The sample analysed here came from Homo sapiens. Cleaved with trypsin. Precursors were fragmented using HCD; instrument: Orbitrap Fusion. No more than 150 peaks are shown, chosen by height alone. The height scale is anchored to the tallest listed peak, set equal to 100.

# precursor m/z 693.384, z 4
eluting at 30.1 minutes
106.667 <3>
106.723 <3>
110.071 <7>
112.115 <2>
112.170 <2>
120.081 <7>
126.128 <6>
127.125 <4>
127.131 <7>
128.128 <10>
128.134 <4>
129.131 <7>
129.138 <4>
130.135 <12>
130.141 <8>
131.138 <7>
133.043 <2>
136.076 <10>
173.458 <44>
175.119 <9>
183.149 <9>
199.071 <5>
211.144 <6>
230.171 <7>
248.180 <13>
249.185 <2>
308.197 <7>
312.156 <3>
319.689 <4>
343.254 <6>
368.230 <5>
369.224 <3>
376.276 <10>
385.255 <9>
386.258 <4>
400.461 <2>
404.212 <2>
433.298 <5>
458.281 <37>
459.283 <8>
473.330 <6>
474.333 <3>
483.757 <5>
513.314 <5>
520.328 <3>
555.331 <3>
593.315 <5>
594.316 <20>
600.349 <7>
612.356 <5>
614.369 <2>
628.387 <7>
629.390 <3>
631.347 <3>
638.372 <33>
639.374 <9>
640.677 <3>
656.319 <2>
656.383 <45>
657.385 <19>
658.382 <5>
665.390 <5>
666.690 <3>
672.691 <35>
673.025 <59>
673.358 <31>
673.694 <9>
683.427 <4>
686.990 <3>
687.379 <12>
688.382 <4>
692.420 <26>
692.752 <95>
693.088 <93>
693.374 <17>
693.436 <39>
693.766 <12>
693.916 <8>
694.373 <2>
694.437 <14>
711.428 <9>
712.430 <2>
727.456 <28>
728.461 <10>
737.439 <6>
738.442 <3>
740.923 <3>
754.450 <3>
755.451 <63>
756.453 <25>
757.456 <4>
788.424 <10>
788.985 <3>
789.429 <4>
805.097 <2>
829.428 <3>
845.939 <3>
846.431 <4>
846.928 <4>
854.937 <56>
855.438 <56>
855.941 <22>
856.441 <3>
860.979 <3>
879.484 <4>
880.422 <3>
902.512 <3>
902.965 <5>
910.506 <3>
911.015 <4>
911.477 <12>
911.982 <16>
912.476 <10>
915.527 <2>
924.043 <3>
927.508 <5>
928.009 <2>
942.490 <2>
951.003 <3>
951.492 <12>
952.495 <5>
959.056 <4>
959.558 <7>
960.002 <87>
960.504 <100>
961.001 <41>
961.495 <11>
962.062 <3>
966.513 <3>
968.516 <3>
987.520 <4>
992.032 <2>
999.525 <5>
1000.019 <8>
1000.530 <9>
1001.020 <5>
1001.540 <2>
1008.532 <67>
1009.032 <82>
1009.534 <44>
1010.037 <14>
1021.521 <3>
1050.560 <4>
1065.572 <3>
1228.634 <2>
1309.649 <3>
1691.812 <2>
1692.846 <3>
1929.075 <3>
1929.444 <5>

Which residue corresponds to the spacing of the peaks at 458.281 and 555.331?
Subtraction gives 97.050, which matches the residue mass of proline (P) (97.053).

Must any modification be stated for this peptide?
Yes. What should be reported: a TMT 6/10/11-plex tag on the N-terminus.

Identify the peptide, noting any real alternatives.
[+229.1629]-LDPTVPPLPFREEVYTSSQPLR (confidence 0.99)

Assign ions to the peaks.
120.081 [immonium F], 126.128 [reporter ion], 127.125 [reporter ion], 127.131 [reporter ion], 128.128 [reporter ion], 128.134 [reporter ion], 129.131 [reporter ion], 129.138 [reporter ion], 130.135 [reporter ion], 130.141 [reporter ion], 131.138 [reporter ion], 136.076 [immonium Y], 175.119 [y1], 183.149 [PL-CO internal], 211.144 [PL internal], 230.171 [intact tag], 308.197 [PPL internal], 343.254 [b1], 368.230 [y3-NH3], 385.255 [y3], 386.258 [y3 iso1], 458.281 [b2], 459.283 [b2 iso1], 513.314 [y4], 555.331 [b3], 600.349 [y5], 628.387 [a4], 629.390 [a4 iso1], 638.372 [b4-H2O], 639.374 [b4-H2O iso1], 656.383 [b4], 657.385 [b4 iso1], 672.691 [y17+++], 673.025 [y17+++ iso1], 673.358 [y17+++ iso2], 673.694 [y17+++ iso3], 687.379 [y6], 688.382 [y6 iso1], 727.456 [a5], 728.461 [a5 iso1], 737.439 [b5-H2O], 738.442 [b5-H2O iso1], 755.451 [b5], 756.453 [b5 iso1], 757.456 [b5 iso2], 788.424 [y7], 789.429 [y7 iso1], 845.939 [y14-H2O++], 846.431 [y14-NH3++], 846.928 [y14-NH3++ iso1], 854.937 [y14++], 855.438 [y14++ iso1], 855.941 [y14++ iso2], 856.441 [y14++ iso3], 860.979 [b13++], 902.965 [y15-NH3++], 910.506 [b14++], 911.015 [b14++ iso1], 911.477 [y15++], 911.982 [y15++ iso1], 912.476 [y15++ iso2], 951.003 [y16-H2O++], 951.492 [y8], 952.495 [y8 iso1], 960.002 [y16++], 960.504 [y16++ iso1], 961.001 [y16++ iso2], 961.495 [y16++ iso3], 999.525 [y17-H2O++], 1000.019 [y17-NH3++], 1008.532 [y17++], 1009.032 [y17++ iso1], 1009.534 [y17++ iso2], 1010.037 [y17++ iso3], 1050.560 [y9]

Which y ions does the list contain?
y1, y3, y4, y5, y6, y7, y8, y9, y14, y15, y16 and y17.